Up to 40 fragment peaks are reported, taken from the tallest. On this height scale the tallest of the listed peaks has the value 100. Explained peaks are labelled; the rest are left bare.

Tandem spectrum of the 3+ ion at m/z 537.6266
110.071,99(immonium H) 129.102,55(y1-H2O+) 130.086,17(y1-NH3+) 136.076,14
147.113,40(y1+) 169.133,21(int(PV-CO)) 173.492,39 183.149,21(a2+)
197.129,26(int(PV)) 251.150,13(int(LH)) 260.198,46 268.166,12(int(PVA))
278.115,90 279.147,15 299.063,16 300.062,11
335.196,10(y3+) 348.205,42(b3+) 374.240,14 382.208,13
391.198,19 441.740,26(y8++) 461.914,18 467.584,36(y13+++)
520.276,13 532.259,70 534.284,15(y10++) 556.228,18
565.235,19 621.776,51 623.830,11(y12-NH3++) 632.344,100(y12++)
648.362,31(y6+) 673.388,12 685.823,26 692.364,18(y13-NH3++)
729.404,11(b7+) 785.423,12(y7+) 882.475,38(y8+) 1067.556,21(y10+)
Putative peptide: PLHPVANPHAEISTK
Conf.: secure, 99%
Modified residues: none
Chemical formula: C72H115N21O21
Precursor error: +0.2 ppm
Explained intensity: 57%
Bond coverage: 8 of 14
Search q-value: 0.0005
Protein: Cell growth-regulating nucleolar protein (LYAR, Q9NX58)
Position in protein: 154-168
Observed mass: 1609.858 Da
Residues the ladder does not order: P1-L2, P4-V5, A6-N7, A10-I12, S13-T14

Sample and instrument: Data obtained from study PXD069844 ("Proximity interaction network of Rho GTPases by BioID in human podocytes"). The sample originates from Homo sapiens. Recorded for this sample: material: immortalized podocytes, streptavidin pulldown; treatment: BioID bait Rac1; genotype: nucleotide-free mutant. The enzyme used for digestion was trypsin. Instrument of acquisition: Orbitrap Fusion.